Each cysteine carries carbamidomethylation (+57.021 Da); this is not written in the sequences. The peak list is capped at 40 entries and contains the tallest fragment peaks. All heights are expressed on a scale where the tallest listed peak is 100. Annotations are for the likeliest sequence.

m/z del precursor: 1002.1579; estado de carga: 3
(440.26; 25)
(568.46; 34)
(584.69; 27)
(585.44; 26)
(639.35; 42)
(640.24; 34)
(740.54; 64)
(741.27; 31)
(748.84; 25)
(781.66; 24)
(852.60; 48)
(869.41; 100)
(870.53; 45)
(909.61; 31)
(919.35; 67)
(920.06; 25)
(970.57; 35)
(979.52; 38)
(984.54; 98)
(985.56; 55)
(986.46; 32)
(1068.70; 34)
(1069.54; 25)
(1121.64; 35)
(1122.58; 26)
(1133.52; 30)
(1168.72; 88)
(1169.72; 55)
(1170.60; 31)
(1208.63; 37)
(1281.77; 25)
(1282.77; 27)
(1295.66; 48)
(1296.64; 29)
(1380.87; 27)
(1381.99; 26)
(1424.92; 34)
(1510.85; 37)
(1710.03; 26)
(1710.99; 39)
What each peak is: 440.26 is y3 +HQR; 568.46 is y4 +Q; 639.35 is y5 +A; 740.54 is y6 +T; 869.41 is y7 +E; 984.54 is y8 +D; 1121.64 is y9 +H; 1208.63 is y10 +S; 1295.66 is y11 +S; 919.35 is y16++; 1424.92 is y29++; 781.66 is b9; 852.60 is b10 +A; 909.61 is b11 +G; 1168.72 is b14 +SGD; 584.69 is b14++; 1281.77 is b15 +L; 1380.87 is b16 +V; 1710.03 is b19 +EAE; 1068.70 is b23++; 1133.52 is b24++ +E; 870.53 is y7 iso1; 985.56 is y8 iso1; 1122.58 is y9 iso1; 1169.72 is b14 iso1; 1296.64 is y11 iso1; 1381.99 is b16 iso1
Best candidate: RVGIVGAGAAGSGDLVEAESSHDETAQHQR [very high]
PTMs: none; Formula: C122H198N42O47; Monoisotopic mass: 3003.4395 Da; Explained intensity: 74%; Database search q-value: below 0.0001; From protein: DNA-directed DNA polymerase (H641_04017, U1GJV0); Protein positions: 527-556; Organism: Cutibacterium granulosum

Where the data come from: The sample under study is from Cutibacterium granulosum DSM 20700. Protease used: trypsin. Precursors were fragmented using CID; instrument: Orbitrap Fusion Lumos. Low-resolution MS/MS; allow 0.5 m/z on fragment masses.